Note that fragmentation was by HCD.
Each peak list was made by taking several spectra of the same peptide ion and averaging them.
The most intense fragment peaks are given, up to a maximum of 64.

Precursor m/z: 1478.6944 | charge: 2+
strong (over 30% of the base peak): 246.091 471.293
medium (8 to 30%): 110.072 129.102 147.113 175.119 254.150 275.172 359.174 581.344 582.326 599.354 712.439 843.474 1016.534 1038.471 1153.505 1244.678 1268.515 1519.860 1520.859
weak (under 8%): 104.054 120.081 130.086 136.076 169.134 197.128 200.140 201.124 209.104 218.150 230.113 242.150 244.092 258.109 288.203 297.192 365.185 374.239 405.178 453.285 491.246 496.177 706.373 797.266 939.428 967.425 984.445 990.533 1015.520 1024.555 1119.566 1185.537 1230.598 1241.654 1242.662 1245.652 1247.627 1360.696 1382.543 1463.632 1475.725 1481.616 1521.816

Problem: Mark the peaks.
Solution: 147.11 y(1) +K, 218.15 y(2) +A, 275.17 y(3) +G, 374.24 y(4) +V, 471.29 y(5) +P, 599.35 y(6) +Q, 712.44 y(7) +I, 843.47 y(8) +M, 990.53 y(9) +F, 1119.57 y(10) +E, 1247.63 y(11) +Q, 1360.70 y(12) +I, 1475.73 y(13) +D, 1185.54 y(22)^2, 246.09 b(2) +MN, 359.17 b(3) +I, 967.43 b(9), 1038.47 b(10) +A, 1153.51 b(11) +D, 1268.52 b(12) +N(+0.98), 1382.54 b(13) +N, 1481.62 b(14) +V, 129.10 y(1)-H2O, 130.09 y(1)-NH3, 200.14 y(2)-H2O, 201.12 y(2)-NH3, 582.33 y(6)-NH3, 1230.60 y(11)-NH3, 1463.63 b(14)-H2O, 939.43 a(9), 169.13 PV-CO internal, 197.13 PV internal, 209.10 HA internal, 230.11 QE-CO internal, 242.15 IQ internal, 244.09 GGE internal, 254.15 PVG internal, 258.11 QE internal, 405.18 QEF internal, 104.05 M immonium, 110.07 H immonium, 120.08 F immonium

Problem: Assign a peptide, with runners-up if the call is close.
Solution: MNIIN(+0.98)GGEHADN(+0.98)NVDIQEFMIQPVGAK, probability 90% or MNIIN(+0.98)GGEHADNN(+0.98)VDIQEFMIQPVGAK, probability 5%
The doubt is over which residue is modified.

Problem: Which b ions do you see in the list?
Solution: b2, b3, b9, b10, b11, b12, b13 and b14.